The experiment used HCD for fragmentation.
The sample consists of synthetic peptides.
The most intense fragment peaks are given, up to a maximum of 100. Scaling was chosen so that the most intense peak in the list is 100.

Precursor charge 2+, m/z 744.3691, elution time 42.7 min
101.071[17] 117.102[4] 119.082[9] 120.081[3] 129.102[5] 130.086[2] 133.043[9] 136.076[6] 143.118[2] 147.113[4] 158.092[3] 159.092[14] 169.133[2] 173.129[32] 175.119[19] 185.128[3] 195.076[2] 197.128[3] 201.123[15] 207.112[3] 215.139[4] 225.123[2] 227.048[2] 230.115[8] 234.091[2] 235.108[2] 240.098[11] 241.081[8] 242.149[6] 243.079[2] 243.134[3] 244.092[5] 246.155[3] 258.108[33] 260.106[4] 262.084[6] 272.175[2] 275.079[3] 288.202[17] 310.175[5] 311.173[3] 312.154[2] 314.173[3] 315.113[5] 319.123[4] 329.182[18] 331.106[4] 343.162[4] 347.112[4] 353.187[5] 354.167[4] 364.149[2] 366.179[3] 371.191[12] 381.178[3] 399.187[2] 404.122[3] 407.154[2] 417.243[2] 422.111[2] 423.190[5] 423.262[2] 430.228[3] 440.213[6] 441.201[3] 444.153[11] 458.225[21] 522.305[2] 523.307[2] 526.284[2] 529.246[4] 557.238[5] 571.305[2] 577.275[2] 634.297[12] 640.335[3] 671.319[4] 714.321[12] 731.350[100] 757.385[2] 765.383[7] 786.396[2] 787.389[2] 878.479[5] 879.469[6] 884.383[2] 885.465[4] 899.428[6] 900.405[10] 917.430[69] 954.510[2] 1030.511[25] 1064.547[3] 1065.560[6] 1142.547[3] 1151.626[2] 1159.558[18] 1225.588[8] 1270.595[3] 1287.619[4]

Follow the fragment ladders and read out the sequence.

For precursor m/z 744.3691 and charge 2+: neutral mass 1486.724 Da.

Series: y; read from: C-terminus; start: water plus a proton (19.018):
y1 175.119: +156.101 = R
y2 288.202: +113.083 = L/I
y3 417.243: +129.041 = E
y4 577.275: +160.032 = C(+57.02)
y5 634.297: +57.022 = G
y6 731.350: +97.053 = P
y7 917.430: +186.080 = W
y8 1030.511: +113.081 = L/I
y9 1159.558: +129.047 = E
y10 1287.619: +128.061 = Q
MH+ minus the last y ion: 200.11 = a gap that fits L/I + S, or T + V (order open)

b series read N-terminus first; origin at a proton (1.007):
b2 201.123: +200.116 = a gap that fits L/I + S, or T + V (order open)
b3 329.182: +128.059 = Q
b4 458.225: +129.043 = E
b5 571.305: +113.080 = L/I
b6 757.385: +186.080 = W

These steps get as far as [200.116]QELWPGC(+57.02)ELR, leaving the gaps open. L = Leu or Ile.

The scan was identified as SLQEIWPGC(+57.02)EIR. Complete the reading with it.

SL weighs 200.116, for the gap of 200.116.
Calculated mass 1486.724 Da; observed 1486.724 Da.

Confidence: 0.99
Fragment ions:
175.119 → y1
288.202 → y2
417.243 → y3
577.275 → y4
634.297 → y5
731.350 → y6
366.179 → y6++
917.430 → y7
1030.511 → y8
1159.558 → y9
1287.619 → y10
201.123 → b2
329.182 → b3
458.225 → b4
571.305 → b5
757.385 → b6
158.092 → y1-NH3
714.321 → y6-NH3
899.428 → y7-H2O
900.405 → y7-NH3
1270.595 → y10-NH3
311.173 → b3-H2O
312.154 → b3-NH3
440.213 → b4-H2O
441.201 → b4-NH3
173.129 → a2
430.228 → a4
215.139 → internal-EI-CO
225.123 → internal-EI-H2O
230.115 → internal-QE-CO
240.098 → internal-QE-H2O
242.149 → internal-LQ
243.134 → internal-EI
258.108 → internal-QE
315.113 → internal-PGC(+57.02)
371.191 → internal-LQE
444.153 → internal-PGC(+57.02)E
557.238 → internal-PGC(+57.02)EI
101.071 → Imm-Q
133.043 → Imm-C(cam)
159.092 → Imm-W